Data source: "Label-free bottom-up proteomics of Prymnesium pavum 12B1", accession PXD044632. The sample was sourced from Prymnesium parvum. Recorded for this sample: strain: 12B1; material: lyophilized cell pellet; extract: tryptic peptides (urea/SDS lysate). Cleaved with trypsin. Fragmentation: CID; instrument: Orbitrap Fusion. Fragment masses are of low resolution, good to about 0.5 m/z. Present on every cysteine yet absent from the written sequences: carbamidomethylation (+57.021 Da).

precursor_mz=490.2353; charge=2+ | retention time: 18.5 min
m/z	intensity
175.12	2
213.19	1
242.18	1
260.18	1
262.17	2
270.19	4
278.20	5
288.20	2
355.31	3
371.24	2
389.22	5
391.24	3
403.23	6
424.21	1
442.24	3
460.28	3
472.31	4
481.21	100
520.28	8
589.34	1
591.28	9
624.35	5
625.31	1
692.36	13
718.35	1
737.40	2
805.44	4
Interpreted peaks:
- y2, 262.17
- y3, 391.24
- y4, 520.28
- y5, 591.28
- y6, 692.36
- y7++, 403.23
- b3, 288.20
- b4, 389.22
- b5, 460.28
- b6, 589.34
- b7, 718.35
- b3-H2O, 270.19
- b4-H2O, 371.24
- b5-H2O, 442.24
- a3, 260.18
- precursor-H2O++, 481.21
Possible peptides:
- SSLTAEESR, probability 99%
Modified residues: none | Calculated monoisotopic mass: 978.4618 Da | Share of listed intensity explained: 84% | Bond coverage: 6 of 8 | Measured neutral mass: 978.456 Da | Order taken from the database: S8-R9